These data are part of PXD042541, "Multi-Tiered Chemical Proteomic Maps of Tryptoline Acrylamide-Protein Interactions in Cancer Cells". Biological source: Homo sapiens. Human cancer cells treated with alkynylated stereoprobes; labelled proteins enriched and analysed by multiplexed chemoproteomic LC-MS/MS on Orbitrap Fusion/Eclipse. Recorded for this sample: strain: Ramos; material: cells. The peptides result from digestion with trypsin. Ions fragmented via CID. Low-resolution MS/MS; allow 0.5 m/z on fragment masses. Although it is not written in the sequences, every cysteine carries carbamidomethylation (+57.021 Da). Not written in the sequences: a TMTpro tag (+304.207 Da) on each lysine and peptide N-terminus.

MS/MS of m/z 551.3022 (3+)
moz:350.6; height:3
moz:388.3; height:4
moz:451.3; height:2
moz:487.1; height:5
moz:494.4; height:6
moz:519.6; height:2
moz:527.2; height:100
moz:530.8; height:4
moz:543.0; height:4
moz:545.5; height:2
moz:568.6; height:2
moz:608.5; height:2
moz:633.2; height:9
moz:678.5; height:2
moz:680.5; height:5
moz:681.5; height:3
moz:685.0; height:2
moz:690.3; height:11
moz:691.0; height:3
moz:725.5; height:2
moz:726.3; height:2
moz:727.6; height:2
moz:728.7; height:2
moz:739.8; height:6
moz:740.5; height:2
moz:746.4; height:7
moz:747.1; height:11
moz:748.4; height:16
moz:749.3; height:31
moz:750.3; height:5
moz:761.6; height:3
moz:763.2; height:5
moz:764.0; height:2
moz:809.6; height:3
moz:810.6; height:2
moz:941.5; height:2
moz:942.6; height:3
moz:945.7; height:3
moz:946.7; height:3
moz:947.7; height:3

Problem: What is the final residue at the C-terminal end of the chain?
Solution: Arginine, symbol R.

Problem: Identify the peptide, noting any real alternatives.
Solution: RPWVEYENVR
Conf.: fairly high, 95%
Runners-up: none in contention

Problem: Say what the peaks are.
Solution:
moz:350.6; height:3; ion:?
moz:388.3; height:4; ion:y3
moz:451.3; height:2; ion:?
moz:487.1; height:5; ion:b5(2+)
moz:494.4; height:6; ion:?
moz:519.6; height:2; ion:?
moz:527.2; height:100; ion:?
moz:530.8; height:4; ion:?
moz:543.0; height:4; ion:?
moz:545.5; height:2; ion:?
moz:568.6; height:2; ion:b6(2+)
moz:608.5; height:2; ion:?
moz:633.2; height:9; ion:b7(2+)
moz:678.5; height:2; ion:?
moz:680.5; height:5; ion:y5
moz:681.5; height:3; ion:y5+i
moz:685.0; height:2; ion:?
moz:690.3; height:11; ion:b8(2+)
moz:691.0; height:3; ion:?
moz:725.5; height:2; ion:?
moz:726.3; height:2; ion:?
moz:727.6; height:2; ion:b3-17
moz:728.7; height:2; ion:?
moz:739.8; height:6; ion:b9(2+)
moz:740.5; height:2; ion:?
moz:746.4; height:7; ion:?
moz:747.1; height:11; ion:?
moz:748.4; height:16; ion:?
moz:749.3; height:31; ion:?
moz:750.3; height:5; ion:?
moz:761.6; height:3; ion:?
moz:763.2; height:5; ion:?
moz:764.0; height:2; ion:?
moz:809.6; height:3; ion:y6
moz:810.6; height:2; ion:?
moz:941.5; height:2; ion:?
moz:942.6; height:3; ion:?
moz:945.7; height:3; ion:?
moz:946.7; height:3; ion:?
moz:947.7; height:3; ion:?

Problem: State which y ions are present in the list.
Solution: y3, y5 and y6.

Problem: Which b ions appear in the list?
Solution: b5, b6, b7, b8 and b9.

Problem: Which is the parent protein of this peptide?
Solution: Structural maintenance of chromosomes protein 5 (SMC5, Q8IY18), residues 270 to 279.

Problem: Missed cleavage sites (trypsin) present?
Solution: Count: 0.